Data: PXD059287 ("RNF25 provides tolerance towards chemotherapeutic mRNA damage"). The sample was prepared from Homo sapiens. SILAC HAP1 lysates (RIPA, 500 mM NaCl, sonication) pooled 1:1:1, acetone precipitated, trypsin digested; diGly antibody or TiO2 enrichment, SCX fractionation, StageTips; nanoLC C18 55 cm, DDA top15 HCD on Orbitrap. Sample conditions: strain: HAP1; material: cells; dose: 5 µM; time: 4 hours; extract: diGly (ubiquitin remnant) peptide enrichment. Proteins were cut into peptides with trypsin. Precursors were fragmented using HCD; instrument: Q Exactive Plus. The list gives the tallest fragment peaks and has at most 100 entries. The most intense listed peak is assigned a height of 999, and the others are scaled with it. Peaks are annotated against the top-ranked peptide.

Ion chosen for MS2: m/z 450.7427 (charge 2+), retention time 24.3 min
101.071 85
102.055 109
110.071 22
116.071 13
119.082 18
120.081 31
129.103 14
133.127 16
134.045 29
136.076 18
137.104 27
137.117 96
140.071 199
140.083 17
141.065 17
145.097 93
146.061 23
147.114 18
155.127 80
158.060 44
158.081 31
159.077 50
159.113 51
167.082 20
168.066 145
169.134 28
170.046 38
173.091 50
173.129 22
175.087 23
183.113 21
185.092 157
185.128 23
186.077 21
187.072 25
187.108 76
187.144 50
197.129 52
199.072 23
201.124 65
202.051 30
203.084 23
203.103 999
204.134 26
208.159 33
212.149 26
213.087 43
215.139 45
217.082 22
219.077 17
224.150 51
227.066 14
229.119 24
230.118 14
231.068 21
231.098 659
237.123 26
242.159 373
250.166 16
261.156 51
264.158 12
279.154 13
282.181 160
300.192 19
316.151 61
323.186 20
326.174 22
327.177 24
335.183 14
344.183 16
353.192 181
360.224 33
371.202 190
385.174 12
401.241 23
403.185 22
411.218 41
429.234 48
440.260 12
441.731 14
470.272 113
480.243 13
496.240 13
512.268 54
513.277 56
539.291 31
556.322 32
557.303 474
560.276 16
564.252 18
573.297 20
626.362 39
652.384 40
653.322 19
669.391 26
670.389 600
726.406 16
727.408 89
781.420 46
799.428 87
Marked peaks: 155.127: y1 +K(+8) | 242.159: y2 +S | 371.202: y3 +E | 470.272: y4 +V | 557.303: y5 +S | 279.154: y5²⁺ | 670.389: y6 +I | 799.428: y7 +E | 231.098: b2 +TE | 344.183: b3 +I | 137.117: y1-H2O | 224.150: y2-H2O | 353.192: y3-H2O | 539.291: y5-H2O | 652.384: y6-H2O | 781.420: y7-H2O | 213.087: b2-H2O | 326.174: b3-H2O | 512.268: b5-H2O | 203.103: a2 | 159.113: int SV-CO | 173.129: int IS-CO | 183.113: int IS-H2O | 187.108: int SV | 199.072: int ES-H2O | 201.124: int IS | 217.082: int ES | 229.119: int VE | 282.181: int ISV-H2O | 300.192: int ISV | 316.151: int SVE | 403.185: int SVES | 429.234: int EISV | 102.055: imm. E
What it could be:
1. TEISVESK(+8) [very strong, 99%]
Calculated monoisotopic mass: 899.4691 Da
Precursor mass error: +1.9 ppm
Share of listed intensity explained: 68%
Bond coverage: 7 of 7
From protein: Twinfilin-2 (TWF2, Q6IBS0)
Residues: 164-171